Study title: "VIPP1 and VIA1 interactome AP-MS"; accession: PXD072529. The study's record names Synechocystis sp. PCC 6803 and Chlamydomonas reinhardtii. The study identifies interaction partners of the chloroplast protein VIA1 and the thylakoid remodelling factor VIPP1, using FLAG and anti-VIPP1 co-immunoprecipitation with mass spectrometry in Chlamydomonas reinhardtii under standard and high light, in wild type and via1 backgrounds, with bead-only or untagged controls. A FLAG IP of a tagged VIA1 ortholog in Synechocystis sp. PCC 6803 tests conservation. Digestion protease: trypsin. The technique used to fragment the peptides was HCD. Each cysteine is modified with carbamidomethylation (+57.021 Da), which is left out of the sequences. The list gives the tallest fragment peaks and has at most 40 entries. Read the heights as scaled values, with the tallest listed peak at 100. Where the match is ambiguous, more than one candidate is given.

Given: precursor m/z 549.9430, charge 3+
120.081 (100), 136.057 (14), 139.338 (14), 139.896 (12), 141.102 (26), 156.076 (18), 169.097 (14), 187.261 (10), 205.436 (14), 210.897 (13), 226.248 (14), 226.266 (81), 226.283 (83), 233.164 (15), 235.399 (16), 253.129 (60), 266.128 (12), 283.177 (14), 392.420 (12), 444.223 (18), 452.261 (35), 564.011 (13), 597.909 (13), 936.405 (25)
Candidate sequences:
1. APFQEFTDFLAKPH (prob. 0.99)
PTMs: none; Molecular formula: C79H110N18O21; Intensity explained: 48%; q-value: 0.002; Organism: Chlamydomonas reinhardtii; Precursor neutral mass: 1646.807 Da; Residues the ladder does not order: A1-P2, F3-Q4, E5-D8, A11-K12
Peak identities: 120.081 [immonium F]; 253.129 [y2]; 452.261 [y4]; 141.102 [a2]; 936.405 [b8]; 156.076 [y1]; 444.223 [b4]; 169.097 [b2]; 283.177 [y5^2]